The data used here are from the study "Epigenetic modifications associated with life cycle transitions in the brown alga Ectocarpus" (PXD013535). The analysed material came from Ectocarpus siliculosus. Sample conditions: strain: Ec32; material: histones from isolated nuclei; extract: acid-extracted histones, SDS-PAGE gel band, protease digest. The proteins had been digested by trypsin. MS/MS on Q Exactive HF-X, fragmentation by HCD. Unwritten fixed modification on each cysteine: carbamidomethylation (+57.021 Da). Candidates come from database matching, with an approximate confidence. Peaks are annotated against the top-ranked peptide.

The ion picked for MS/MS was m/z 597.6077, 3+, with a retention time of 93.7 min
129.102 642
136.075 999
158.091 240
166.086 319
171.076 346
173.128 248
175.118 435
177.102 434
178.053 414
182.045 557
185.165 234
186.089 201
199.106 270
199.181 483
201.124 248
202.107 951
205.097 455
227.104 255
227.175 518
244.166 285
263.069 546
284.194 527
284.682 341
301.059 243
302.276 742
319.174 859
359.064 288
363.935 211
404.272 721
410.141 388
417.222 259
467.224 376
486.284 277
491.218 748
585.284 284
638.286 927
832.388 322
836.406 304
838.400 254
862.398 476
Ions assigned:
175.118,y1
319.174,y3
491.218,y5
638.286,y6
838.400,y8
263.069,b2
410.141,b3
158.091,y1-NH3
Peptide matches:
1. DM(ox)FPTFPTSLFGDGSR 0.90
Modified residues: oxidation on M2; Formula: C80H115N19O26S; Calculated mass: 1789.7981 Da; Matched intensity: 25%; Source protein: Small heat shock protein heat shock protein 20 (HSP20, D7FUU6); Order not shown by the fragments: D1-M2, P4-T8, S9-L10, G12-D13, G14-S15